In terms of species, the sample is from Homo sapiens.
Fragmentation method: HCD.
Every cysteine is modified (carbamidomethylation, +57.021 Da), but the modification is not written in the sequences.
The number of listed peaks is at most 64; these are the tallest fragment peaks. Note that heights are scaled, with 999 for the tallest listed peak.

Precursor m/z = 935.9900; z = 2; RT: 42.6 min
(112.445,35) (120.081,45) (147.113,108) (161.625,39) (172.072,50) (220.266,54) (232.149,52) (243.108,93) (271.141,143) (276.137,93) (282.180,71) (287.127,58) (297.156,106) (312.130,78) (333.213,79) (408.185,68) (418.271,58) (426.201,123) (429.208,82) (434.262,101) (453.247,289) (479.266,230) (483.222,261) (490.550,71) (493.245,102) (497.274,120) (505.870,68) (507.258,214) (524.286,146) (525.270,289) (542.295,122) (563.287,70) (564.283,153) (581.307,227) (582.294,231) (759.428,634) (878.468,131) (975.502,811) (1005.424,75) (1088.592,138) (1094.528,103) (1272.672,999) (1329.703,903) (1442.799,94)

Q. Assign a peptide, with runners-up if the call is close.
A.
1. VNGASLGPSISEPDLTSVK (prob. 99%)

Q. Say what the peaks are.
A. y(1) (147.113) | int NG (172.072) | int NGA (243.108) | b(3) (271.141) | y(3) (333.213) | b(5) (429.208) | y(4) (434.262) | b(6)-H2O (524.286) | b(6)-NH3 (525.270) | b(6) (542.295) | b(7)-H2O (581.307) | b(7)-NH3 (582.294) | y(7) (759.428) | b(10)-H2O (878.468) | y(9) (975.502) | y(10) (1088.592) | y(12) (1272.672) | y(13) (1329.703)

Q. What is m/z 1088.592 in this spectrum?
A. It is y(10) at m/z 1088.592: the last 10 residues (ISEPDLTSVK), charge 1+.

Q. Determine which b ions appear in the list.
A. b3, b5 and b6.